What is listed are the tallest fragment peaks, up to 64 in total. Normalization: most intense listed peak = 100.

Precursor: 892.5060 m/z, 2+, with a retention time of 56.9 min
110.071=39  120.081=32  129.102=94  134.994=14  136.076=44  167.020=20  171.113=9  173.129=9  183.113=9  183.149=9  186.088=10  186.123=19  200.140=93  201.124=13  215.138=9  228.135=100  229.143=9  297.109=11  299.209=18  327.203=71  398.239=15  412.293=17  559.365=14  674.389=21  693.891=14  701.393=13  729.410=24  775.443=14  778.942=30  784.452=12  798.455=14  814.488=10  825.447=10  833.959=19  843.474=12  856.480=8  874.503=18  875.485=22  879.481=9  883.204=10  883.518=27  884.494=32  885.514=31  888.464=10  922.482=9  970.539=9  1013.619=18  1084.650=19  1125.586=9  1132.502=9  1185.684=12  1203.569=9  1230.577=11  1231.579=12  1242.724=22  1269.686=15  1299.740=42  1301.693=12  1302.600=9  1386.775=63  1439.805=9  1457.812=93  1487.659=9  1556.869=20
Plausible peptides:
1. NLVASGGTAKALRDAGLAV (secure, 99%)
Calculated mass: 1782.9952 Da; Mass error: +1.3 ppm; Bonds covered: 13 of 18; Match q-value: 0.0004; Observed mass: 1782.997 Da
Explained peaks: 701.393 -> y7, 814.488 -> y8, 885.514 -> y9, 1013.619 -> y10, 1084.650 -> y11, 1185.684 -> y12, 1242.724 -> y13, 1299.740 -> y14, 1386.775 -> y15, 693.891 -> y15²⁺, 1457.812 -> y16, 729.410 -> y16²⁺, 1556.869 -> y17, 778.942 -> y17²⁺, 228.135 -> b2, 327.203 -> b3, 398.239 -> b4, 970.539 -> b11, 798.455 -> b17²⁺, 833.959 -> b18²⁺, 171.113 -> y2-H2O, 1439.805 -> y16-H2O, 825.447 -> b18-NH3²⁺, 200.140 -> a2, 299.209 -> a3

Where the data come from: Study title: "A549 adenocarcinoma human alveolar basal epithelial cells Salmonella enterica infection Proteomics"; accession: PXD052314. Organisms in this study: Escherichia coli and Homo sapiens. Experimental condition: strain: A549; material: cells. The workflow contained no protease digestion step. The measurements used Orbitrap Exploris 480 as the mass spectrometer and HCD for fragmentation.